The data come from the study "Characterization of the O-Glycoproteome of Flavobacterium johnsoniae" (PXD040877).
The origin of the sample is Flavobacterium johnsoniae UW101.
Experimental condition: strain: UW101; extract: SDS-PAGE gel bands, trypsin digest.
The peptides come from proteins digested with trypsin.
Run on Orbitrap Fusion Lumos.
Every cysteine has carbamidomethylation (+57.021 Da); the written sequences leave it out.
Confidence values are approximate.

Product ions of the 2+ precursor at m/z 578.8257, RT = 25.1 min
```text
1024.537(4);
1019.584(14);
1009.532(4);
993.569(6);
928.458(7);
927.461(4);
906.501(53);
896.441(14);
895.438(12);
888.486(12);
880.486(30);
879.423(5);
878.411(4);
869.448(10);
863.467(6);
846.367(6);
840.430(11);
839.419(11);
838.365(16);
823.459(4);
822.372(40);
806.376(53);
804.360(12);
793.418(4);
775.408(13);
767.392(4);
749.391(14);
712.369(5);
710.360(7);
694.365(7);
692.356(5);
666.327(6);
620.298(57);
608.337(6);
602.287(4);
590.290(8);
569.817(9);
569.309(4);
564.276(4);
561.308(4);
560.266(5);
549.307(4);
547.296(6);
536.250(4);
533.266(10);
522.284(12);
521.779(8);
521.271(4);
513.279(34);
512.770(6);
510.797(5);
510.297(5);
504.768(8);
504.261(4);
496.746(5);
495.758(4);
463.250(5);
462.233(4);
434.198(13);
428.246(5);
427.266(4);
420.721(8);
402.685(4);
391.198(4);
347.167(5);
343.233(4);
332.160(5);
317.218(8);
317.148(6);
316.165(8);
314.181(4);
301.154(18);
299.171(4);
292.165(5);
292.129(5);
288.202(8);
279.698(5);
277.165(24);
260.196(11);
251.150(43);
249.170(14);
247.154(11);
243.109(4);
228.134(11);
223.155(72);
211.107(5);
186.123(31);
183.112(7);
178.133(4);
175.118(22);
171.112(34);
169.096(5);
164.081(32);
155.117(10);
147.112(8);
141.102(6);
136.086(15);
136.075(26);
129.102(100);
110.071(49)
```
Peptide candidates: none found
Measured neutral mass: 1155.637 Da